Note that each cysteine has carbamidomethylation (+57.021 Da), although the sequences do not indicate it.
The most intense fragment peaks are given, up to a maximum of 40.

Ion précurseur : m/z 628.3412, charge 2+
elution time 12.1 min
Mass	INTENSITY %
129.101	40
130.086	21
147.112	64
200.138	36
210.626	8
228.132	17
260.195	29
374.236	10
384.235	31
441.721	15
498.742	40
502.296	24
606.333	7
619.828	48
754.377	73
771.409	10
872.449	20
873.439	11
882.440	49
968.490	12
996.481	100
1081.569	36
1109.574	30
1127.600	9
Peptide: NIRPTGDQNIK
Conf.: 99%
Modified residues: none; Error: -0.2 ppm; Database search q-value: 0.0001; Species: Caenorhabditis elegans
Peak annotations:
- 996.481: b_9
- 754.377: b_7
- 147.112: y_1
- 882.440: b_8
- 619.828: precursor-NH3++
- 129.101: y_1-H2O
- 498.742: b_9++
- 1081.569: a_10
- 200.138: a_2
- 384.235: b_3
- 1109.574: b_10
- 260.195: y_2
- 502.296: y_4
- 130.086: y_1-NH3
- 872.449: y_8
- 228.132: b_2
- 441.721: b_8++
- 968.490: a_9
- 374.236: y_3

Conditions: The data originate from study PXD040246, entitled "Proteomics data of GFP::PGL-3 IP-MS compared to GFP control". The sample derives from Caenorhabditis elegans. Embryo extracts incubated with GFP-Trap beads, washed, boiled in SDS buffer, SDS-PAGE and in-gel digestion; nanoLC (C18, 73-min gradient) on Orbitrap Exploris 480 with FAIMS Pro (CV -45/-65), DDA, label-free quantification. Recorded for this sample: material: embryos; treatment: heat stress (26 °C); extract: GFP-Trap immunoprecipitation. The proteins were cleaved with trypsin. Instrument: Orbitrap Exploris 480 (fragmentation by HCD).